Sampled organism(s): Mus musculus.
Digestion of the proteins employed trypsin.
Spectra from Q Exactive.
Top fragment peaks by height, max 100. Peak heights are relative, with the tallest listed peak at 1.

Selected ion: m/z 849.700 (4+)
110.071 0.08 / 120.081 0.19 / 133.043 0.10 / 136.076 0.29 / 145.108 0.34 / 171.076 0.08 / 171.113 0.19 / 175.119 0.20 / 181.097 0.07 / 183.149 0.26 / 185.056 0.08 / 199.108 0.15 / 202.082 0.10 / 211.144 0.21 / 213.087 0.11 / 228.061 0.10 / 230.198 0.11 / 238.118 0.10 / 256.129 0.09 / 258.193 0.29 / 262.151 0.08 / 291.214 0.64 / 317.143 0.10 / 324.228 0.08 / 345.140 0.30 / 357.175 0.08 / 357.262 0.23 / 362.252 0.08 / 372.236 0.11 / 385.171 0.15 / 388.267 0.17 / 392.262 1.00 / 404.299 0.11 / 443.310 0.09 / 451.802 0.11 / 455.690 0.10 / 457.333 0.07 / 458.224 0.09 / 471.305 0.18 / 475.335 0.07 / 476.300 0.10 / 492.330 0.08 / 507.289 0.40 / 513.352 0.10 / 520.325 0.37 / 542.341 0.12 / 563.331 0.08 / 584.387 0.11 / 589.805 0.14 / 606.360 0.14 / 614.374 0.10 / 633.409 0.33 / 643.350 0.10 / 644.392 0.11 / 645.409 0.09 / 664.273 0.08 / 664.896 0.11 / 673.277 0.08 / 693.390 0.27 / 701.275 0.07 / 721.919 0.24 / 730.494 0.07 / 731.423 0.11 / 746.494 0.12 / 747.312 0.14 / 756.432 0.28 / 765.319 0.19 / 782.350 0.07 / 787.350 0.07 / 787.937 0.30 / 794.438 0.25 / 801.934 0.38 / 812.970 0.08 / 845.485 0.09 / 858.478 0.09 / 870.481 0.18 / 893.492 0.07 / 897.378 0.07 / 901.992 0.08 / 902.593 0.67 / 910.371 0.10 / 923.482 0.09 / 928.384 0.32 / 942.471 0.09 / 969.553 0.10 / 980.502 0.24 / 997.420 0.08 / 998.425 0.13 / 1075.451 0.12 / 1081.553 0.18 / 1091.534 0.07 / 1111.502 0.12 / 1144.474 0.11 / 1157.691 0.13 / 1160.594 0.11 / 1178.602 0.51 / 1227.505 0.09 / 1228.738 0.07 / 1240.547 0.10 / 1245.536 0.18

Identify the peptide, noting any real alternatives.
[iTRAQ4plex]-LVYLLRPPMTNC[Carbamidomethyl]ISNSTLPTGETSVDTK[iTRAQ4plex]
Est. probability: 0.99

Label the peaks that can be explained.
mz,ion
133.043,imm(C(cam))
136.076,imm(Y)
145.108,intact tag
171.113,int PT-CO
181.097,int PT-H2O
183.149,int LP-CO
199.108,int PT
202.082,int SN
211.144,int LP
230.198,a1
238.118,int PTG-H2O
256.129,int PTG
258.193,b1
291.214,y1
357.262,b2
385.171,int PTGE
392.262,y2
451.802,b6++
492.330,a3
507.289,y3
520.325,b3
589.805,y10++
606.360,y4
614.374,b9++
633.409,b4
664.896,b10++
693.390,y5
701.275,int PPMTNC[Carbamidomethyl]
721.919,b11++
746.494,b5
794.438,y6
801.934,b12++
858.478,b13++
901.992,b14++
902.593,b6
923.482,y7
980.502,y8
1081.553,y9
1160.594,y10-H2O
1178.602,y10

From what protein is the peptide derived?
Golgi-associated RAB2B interactor protein 3 (Garin3, Q5STT6), residues 178 to 205.

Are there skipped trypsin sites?
The peptide contains none.

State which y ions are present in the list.
y1, y2, y3, y4, y5, y6, y7, y8, y9 and y10.